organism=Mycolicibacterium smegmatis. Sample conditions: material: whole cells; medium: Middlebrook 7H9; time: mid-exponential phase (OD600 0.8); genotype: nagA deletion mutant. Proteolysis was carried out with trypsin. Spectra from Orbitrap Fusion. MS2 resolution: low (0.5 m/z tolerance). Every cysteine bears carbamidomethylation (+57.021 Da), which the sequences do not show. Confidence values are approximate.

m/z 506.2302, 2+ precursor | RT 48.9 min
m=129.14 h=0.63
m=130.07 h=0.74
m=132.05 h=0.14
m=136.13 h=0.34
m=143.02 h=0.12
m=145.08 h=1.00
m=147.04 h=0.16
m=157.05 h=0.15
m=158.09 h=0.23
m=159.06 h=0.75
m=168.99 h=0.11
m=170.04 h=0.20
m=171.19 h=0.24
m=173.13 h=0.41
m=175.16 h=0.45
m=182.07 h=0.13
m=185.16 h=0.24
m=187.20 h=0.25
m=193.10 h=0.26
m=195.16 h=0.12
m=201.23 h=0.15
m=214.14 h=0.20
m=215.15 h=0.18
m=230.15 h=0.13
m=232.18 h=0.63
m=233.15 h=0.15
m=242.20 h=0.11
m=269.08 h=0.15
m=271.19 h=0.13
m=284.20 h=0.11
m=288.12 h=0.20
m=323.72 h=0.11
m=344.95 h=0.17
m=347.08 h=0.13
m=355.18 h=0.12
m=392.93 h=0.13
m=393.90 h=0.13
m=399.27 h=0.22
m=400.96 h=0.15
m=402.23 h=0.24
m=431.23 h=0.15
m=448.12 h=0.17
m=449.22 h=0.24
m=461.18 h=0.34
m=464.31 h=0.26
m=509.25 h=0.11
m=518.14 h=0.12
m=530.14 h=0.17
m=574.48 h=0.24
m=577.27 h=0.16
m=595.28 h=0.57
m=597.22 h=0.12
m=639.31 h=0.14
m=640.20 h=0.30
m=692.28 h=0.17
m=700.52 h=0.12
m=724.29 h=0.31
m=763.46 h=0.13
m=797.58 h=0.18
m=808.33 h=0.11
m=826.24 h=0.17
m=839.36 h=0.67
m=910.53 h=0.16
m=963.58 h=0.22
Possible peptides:
1. TADEFSWR	high
Modifications: none; Precursor mass error: +0.1 ppm; Cleavages seen: 6 of 7; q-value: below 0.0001; Residues the ladder does not order: S6-W7
Explained peaks: 145.08 a2 | 157.05 y1-18 | 158.09 y1-17 | 159.06 imm(W) | 173.13 b2 | 175.16 y1 | 288.12 b3 | 431.23 y3-17 | 448.12 y3 | 577.27 y4-18 | 595.28 y4 | 724.29 y5 | 839.36 y6 | 910.53 y7